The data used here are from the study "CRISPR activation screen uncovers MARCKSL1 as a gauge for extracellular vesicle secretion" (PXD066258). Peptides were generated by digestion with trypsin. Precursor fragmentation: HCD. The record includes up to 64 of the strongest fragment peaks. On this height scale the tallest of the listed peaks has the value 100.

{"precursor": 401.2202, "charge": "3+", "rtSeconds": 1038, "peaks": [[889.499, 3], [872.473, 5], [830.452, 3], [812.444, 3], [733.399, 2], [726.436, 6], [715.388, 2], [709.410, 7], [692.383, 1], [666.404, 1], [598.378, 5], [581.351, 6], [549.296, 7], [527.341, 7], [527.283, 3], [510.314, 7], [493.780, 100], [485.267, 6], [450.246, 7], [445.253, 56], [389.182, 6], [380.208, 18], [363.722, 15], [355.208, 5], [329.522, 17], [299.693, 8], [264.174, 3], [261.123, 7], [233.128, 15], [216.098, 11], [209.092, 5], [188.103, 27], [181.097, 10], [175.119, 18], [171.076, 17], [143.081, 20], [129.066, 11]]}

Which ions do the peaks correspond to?
y1+ +R at 175.119, y4+ +PVR at 527.341, y4++ at 264.174, y5+ +A at 598.378, y5++ at 299.693, y6+ +Q at 726.436, y6++ at 363.722, y7+ +Y at 889.499, y7++ at 445.253, y8++ +P at 493.780, y8+++ at 329.522, b2+ +NT at 216.098, y4-NH3+ at 510.314, y5-NH3+ at 581.351, y6-NH3+ at 709.410, y6-NH3++ at 355.208, y7-NH3+ at 872.473, y8-NH3++ at 485.267, a2+ at 188.103, int PY-CO at 233.128, int PY at 261.123, int PYQ at 389.182

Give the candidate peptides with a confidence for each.
NTPYQAPVRR [0.99]